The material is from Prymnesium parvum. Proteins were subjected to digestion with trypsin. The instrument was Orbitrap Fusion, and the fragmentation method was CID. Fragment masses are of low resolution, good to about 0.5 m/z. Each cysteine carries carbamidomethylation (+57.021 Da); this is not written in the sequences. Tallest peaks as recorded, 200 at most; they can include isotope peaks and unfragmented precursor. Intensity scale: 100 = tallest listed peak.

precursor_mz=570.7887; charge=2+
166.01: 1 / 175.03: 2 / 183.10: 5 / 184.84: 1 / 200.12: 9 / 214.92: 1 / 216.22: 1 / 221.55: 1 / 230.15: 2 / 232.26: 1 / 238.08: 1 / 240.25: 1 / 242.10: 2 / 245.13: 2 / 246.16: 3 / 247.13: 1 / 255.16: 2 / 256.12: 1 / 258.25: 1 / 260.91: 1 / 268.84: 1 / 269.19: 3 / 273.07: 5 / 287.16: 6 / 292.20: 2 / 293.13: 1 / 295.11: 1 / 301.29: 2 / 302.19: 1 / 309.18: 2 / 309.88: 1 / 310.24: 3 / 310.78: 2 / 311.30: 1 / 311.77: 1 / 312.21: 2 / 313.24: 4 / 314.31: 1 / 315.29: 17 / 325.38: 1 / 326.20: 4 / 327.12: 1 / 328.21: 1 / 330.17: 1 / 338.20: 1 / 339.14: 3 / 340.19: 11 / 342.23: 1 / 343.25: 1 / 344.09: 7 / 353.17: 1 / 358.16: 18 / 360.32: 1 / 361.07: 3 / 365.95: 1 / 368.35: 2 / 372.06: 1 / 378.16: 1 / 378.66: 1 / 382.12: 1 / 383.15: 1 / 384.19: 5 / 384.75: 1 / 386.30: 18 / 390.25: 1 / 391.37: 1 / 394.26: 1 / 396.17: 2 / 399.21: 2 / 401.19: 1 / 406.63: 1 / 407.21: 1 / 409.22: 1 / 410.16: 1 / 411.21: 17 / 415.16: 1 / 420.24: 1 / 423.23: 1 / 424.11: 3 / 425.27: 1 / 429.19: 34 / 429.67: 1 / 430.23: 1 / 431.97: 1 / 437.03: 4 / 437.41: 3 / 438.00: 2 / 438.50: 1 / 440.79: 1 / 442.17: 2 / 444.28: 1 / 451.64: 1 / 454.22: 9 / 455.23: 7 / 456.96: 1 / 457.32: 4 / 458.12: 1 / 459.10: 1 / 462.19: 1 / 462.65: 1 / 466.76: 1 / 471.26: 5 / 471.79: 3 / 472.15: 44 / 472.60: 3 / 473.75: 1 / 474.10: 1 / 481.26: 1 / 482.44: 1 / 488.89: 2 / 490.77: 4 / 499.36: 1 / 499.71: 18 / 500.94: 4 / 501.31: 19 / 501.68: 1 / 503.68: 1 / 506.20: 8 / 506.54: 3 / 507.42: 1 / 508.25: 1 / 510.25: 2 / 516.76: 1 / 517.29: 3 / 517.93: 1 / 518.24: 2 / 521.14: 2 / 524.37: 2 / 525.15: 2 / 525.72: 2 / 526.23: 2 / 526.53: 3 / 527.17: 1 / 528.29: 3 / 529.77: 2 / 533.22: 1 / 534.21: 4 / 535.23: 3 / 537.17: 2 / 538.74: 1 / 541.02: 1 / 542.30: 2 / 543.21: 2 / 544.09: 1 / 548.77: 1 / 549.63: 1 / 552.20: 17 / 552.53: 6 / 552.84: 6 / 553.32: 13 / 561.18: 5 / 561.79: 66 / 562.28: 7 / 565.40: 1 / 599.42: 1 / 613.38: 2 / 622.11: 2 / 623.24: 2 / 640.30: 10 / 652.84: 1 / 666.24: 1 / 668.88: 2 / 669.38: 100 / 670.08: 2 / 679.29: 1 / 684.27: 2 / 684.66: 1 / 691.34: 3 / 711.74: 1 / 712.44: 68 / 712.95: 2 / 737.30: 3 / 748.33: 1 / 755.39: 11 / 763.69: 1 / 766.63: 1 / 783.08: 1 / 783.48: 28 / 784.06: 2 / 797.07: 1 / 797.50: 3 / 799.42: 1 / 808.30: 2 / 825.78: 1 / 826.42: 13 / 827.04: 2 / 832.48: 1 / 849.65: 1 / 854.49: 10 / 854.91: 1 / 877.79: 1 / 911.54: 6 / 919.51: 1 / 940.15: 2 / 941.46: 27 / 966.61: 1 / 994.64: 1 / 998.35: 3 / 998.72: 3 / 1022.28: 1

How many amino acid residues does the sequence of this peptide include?
The peptide has 12 residues.

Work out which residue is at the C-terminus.
Arginine (R)

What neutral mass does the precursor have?
1139.563 Da, from (m/z − 1.00728) × 2.

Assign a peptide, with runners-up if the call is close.
  AQSGQPAPSAAR (very high)

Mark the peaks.
175.03,y1
183.10,b2-17
200.12,b2
246.16,y2
269.19,b3-18
287.16,b3
344.09,b4
386.30,y4-18
454.22,b5-18
471.26,y10^2
472.15,b5
501.31,y5
552.20,b6-17
561.79,precursor-18^2
623.24,b7-17
640.30,b7
669.38,y7
737.30,b8
797.50,y8
854.49,y9
941.46,y10

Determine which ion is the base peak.
You are looking at y7 at m/z 669.38, which corresponds to the last 7 residues (PAPSAAR), charge 1+.

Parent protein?
Uncharacterized protein (AB1Y20_014765, A0AB34IF53), residues 99 to 110.

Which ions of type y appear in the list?
y1, y2, y5, y7, y8, y9 and y10.

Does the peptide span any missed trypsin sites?
There are none.